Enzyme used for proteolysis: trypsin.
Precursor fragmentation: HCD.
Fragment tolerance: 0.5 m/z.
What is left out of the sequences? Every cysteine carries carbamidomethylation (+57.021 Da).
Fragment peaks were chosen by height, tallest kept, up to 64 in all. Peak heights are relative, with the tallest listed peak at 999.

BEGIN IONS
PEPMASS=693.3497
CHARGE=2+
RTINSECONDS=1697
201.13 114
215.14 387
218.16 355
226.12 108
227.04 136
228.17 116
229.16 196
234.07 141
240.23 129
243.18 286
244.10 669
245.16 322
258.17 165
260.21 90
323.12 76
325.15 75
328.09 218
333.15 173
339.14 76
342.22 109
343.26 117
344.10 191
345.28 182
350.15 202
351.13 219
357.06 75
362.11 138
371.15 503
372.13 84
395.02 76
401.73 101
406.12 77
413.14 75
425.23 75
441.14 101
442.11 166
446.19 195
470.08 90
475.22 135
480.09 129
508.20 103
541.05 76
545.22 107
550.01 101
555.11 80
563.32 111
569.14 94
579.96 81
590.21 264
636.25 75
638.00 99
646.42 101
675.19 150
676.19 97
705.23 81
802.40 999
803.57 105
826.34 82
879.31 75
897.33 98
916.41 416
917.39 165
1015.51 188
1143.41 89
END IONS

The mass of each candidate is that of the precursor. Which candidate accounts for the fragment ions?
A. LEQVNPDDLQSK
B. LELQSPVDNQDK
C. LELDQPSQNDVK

Candidate A, LEQVNPDDLQSK.

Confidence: 0.99
Ions assigned:
802.40,y7
371.15,b3
916.41,y8
215.14,a2
243.18,b2
590.21,y5
344.10,y3-H2O or y6-H2O 2+
1015.51,y9
917.39,y8 M+1
234.07,y2
362.11,y3
475.22,y4
343.26,a3
803.57,y7 M+1
508.20,y9 2+
401.73,y7 2+
1143.41,y10
372.13,b3 M+1
705.23,y6